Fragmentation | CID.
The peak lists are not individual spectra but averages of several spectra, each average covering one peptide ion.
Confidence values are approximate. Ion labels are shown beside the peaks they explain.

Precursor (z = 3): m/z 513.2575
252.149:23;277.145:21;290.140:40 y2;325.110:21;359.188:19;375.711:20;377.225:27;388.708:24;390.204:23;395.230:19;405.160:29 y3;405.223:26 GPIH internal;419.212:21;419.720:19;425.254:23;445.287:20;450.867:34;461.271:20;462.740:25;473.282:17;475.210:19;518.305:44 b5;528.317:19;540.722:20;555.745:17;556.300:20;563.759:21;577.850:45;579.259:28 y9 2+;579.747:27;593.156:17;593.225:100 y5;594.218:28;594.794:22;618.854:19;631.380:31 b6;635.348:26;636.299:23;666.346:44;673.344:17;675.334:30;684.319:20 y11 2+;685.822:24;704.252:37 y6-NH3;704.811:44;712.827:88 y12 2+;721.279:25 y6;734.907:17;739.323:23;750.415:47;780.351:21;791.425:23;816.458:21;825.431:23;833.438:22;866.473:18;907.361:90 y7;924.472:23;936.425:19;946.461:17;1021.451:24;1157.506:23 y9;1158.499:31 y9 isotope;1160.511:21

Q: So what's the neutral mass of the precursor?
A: First m/z − 1.00728, then × 3: 1536.751 Da.

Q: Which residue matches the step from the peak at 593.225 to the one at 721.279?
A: The spacing of 128.054 matches glutamine (Q), whose residue mass is 128.059.

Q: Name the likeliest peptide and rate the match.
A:
- LGPIHIWQGMDDR 99%

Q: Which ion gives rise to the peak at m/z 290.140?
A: Identity of m/z 290.140: y2 - the last 2 residues (DR), charge 1+.